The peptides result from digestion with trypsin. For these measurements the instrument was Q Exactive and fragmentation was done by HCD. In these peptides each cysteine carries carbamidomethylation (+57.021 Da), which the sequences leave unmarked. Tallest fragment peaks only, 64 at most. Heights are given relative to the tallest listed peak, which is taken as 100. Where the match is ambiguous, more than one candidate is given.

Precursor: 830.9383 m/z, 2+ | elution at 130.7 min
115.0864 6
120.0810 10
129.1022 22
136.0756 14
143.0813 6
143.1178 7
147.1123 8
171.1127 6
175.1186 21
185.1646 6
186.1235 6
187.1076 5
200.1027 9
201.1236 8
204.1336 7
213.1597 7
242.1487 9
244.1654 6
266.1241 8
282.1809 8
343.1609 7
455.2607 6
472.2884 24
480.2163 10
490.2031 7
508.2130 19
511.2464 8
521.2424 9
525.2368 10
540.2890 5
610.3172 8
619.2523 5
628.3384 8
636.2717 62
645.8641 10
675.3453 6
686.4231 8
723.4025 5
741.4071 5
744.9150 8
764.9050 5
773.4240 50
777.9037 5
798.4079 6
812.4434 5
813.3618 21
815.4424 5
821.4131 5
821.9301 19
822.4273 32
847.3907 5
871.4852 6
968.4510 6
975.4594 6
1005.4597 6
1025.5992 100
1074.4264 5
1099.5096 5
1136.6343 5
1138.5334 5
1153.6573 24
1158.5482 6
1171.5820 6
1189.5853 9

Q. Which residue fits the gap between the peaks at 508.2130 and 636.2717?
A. The distance between the peaks is 128.0587, which fits the residue mass of glutamine (Q), 128.0586.

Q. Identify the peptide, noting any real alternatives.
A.
* DGPTHQPIETIPSLR: high, 99%

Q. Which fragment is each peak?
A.
| m/z | ion |
|---|---|
| 175.12 | y1 |
| 472.29 | y4 |
| 686.42 | y6 |
| 1025.60 | y9 |
| 1153.66 | y10 |
| 645.86 | y11²⁺ |
| 744.92 | y13²⁺ |
| 773.42 | y14²⁺ |
| 508.21 | b5 |
| 636.27 | b6 |
| 975.46 | b9 |
| 1189.59 | b11 |
| 455.26 | y4-NH3 |
| 1136.63 | y10-NH3 |
| 764.91 | y14-NH3²⁺ |
| 490.20 | b5-H2O |
| 619.25 | b6-NH3 |
| 1171.58 | b11-H2O |
| 821.93 | prec-H2O²⁺ |
| 822.43 | prec-NH3²⁺ |
| 201.12 | int SL |
| 266.12 | int HQ |

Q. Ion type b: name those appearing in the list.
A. b5, b6, b9 and b11.

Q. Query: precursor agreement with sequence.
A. Error +2.4 ppm vs. calculated m/z 830.9363.

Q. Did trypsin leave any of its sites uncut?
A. No missed cleavages.

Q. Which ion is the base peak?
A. mz=1025.5992; ion=y9; description=the last 9 residues (PIETIPSLR), charge 1+